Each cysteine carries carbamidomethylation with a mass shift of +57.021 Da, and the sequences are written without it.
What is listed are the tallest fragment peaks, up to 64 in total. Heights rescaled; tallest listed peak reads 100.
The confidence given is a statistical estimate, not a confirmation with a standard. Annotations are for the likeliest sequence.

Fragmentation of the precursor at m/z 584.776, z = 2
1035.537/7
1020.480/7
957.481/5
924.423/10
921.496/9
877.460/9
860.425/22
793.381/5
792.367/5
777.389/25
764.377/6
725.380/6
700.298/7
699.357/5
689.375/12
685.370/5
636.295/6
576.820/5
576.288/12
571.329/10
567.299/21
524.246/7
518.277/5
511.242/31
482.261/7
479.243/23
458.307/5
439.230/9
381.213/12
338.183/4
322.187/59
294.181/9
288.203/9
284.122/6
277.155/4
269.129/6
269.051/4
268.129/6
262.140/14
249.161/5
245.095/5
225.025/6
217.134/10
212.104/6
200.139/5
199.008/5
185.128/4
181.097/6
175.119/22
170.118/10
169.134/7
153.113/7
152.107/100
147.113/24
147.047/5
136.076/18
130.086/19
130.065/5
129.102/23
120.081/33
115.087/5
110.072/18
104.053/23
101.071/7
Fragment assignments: y1 +R at 175.119, y2 +F at 322.187, y4 +SD at 524.246, y6 +GK(cr) at 777.389, y7 +M(ox) at 924.423, y8 2+ +P at 511.242, y7-CH4SO at 860.425, y8-CH4SO at 957.481, y8-CH4SO 2+ at 479.243, a2 at 217.134, internal PM(ox)GK(cr)SD at 700.298, immonium M at 104.053, immonium F at 120.081
Best hit: FPM(ox)GK(cr)SDFR (99%)
Modified residues: oxidation on M3 and crotonylation on K5
Elemental formula: C53H77N13O15S
Monoisotopic mass: 1167.5383 Da
Matched intensity: 35%
Backbone bonds with an ion: 6 of 8
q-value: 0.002
Protein match: Glycerophosphodiester phosphodiesterase, periplasmic (glpQ, P09394)
Taxon: Escherichia coli
Precursor neutral mass: 1167.537 Da

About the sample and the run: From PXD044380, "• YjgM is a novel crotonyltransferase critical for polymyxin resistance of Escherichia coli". Sample: Escherichia coli. The sample: material: whole-cell protein; genotype: wild type; extract: crotonyl-lysine peptide enrichment. The sample was digested using trypsin. Recorded with HCD fragmentation (instrument: Q Exactive).